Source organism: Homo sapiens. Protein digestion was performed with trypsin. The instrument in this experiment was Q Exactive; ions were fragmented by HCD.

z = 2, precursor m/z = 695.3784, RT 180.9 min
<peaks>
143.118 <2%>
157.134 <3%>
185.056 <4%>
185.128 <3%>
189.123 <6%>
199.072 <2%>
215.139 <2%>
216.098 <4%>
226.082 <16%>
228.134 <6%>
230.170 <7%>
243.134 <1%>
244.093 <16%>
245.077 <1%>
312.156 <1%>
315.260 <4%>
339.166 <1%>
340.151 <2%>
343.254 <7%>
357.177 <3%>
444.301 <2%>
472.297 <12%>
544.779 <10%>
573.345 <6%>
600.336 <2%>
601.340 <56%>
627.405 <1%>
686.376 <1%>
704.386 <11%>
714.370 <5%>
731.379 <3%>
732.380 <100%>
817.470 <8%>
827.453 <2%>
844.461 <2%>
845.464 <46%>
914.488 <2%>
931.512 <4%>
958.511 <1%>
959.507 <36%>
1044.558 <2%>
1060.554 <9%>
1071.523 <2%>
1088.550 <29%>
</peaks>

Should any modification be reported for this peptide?
Yes. What should be reported: a TMT 6/10/11-plex tag on the N-terminus.

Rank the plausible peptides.
(+229.16)-LEEMINELAV, probability 99%

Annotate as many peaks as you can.
- y2, 189.123
- b1, 343.254
- b2, 472.297
- b3, 601.340
- b4, 732.380
- b5, 845.464
- b6, 959.507
- b7, 1088.550
- b4-H2O, 714.370
- b5-H2O, 827.453
- b7-NH3, 1071.523
- a1, 315.260
- a2, 444.301
- a3, 573.345
- a4, 704.386
- a5, 817.470
- a6, 931.512
- a7, 1060.554
- parent-H2O 2+, 686.376
- LA-CO internal, 157.134
- LA internal, 185.128
- EL-CO internal, 215.139
- NE-CO internal, 216.098
- NE-H2O internal, 226.082
- IN internal, 228.134
- EL internal, 243.134
- NE internal, 244.093
- INE-H2O internal, 339.166
- INE internal, 357.177
- cleaved tag, 230.170